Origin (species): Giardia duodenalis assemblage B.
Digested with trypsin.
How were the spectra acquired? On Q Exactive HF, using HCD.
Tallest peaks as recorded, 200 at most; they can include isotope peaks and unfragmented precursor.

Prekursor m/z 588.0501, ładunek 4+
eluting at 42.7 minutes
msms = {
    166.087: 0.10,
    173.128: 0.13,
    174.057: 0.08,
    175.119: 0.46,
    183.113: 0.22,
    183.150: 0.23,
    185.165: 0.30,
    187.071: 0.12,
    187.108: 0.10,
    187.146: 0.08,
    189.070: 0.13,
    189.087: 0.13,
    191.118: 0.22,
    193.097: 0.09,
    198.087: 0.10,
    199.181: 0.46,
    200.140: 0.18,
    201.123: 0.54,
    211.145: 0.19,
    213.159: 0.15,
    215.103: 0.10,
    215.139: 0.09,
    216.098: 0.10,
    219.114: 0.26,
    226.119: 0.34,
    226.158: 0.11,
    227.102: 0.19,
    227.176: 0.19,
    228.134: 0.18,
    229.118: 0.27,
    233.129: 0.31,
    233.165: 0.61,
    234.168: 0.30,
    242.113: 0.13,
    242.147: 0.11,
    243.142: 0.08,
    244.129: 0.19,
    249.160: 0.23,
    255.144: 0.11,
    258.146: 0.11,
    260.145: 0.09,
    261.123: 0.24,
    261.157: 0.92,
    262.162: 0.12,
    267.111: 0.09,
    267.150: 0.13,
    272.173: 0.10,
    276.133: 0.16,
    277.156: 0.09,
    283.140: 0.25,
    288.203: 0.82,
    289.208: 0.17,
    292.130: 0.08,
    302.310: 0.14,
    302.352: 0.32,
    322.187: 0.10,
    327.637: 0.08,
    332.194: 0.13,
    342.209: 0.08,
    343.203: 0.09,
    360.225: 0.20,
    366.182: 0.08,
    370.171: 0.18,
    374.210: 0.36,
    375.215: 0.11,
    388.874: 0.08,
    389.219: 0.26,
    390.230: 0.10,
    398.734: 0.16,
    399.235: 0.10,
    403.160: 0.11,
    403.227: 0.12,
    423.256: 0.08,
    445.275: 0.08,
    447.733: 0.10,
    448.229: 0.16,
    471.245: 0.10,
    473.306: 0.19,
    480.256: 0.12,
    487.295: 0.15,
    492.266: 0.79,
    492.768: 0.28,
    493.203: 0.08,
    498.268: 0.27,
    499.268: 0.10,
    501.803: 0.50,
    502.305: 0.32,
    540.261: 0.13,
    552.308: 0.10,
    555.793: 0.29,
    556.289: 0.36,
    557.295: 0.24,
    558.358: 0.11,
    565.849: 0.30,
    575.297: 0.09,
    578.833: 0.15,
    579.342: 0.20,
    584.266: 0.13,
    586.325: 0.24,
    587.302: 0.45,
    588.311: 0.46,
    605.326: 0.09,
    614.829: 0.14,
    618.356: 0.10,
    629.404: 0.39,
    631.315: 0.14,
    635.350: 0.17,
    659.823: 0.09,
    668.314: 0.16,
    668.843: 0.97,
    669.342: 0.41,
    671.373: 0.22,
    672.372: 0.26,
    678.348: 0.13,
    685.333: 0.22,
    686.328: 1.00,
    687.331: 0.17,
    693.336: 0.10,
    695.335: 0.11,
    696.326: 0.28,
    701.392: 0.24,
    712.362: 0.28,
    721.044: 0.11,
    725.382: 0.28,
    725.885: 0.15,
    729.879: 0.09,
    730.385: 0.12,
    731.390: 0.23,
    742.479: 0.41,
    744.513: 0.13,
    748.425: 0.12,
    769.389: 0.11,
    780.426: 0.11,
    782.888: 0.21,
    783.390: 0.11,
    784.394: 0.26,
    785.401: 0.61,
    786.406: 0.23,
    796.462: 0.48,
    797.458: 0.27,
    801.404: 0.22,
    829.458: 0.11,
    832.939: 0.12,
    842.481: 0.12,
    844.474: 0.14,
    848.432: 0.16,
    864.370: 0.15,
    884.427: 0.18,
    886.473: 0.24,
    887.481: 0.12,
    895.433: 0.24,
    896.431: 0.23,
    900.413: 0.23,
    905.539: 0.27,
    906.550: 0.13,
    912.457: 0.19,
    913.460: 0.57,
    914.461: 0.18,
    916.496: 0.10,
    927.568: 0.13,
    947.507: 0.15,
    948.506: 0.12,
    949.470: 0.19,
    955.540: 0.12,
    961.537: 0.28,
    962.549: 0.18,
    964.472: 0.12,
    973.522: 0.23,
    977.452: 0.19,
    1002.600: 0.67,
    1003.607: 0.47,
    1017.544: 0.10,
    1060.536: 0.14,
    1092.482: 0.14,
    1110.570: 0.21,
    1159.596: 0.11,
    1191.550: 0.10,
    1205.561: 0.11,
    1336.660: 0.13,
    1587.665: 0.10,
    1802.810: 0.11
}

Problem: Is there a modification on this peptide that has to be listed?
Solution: No modifications to list.

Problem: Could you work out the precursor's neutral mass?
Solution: In daltons, 2348.171, from (m/z − 1.00728) × 4.

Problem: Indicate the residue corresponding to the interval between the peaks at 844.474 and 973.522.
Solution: Gap of 129.048 observed, consistent with residue mass 129.043 for glutamate (E).

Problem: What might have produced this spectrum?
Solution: {"GMKPGSQVDLPEHEIEELVNK": "99%"}

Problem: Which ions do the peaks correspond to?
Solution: 189.070 [b(2)], 242.113 [int(PGS)], 244.129 [y(2)-NH3], 261.157 [y(2)], 262.162 [y(2) iso1], 343.203 [y(3)-NH3], 360.225 [y(3)], 370.171 [int(PGSQ)], 471.245 [b(5)], 473.306 [y(4)], 493.203 [int(PEHE)], 540.261 [b(15)+++], 555.793 [b(11)++], 584.266 [int(PGSQVD)], 659.823 [y(11)-H2O++], 668.314 [b(7)-H2O], 668.843 [y(11)++], 669.342 [y(11)++ iso1], 678.348 [y(18)+++], 686.328 [b(7)], 687.331 [b(7) iso1], 721.044 [y(19)+++], 725.382 [y(12)++], 725.885 [y(12)++ iso1], 731.390 [y(6)], 782.888 [y(13)++], 783.390 [y(13)++ iso1], 785.401 [b(8)], 786.406 [b(8) iso1], 844.474 [y(7)], 900.413 [b(9)], 973.522 [y(8)], 1110.570 [b(11)], 1336.660 [y(11)]
Looks chimeric with: KHSMFIGYPIYLYK/3 at m/z 587.31, with 586.325 [y(4)], 796.462 [y(6)], 801.404 [b(7)], 964.472 [b(8)]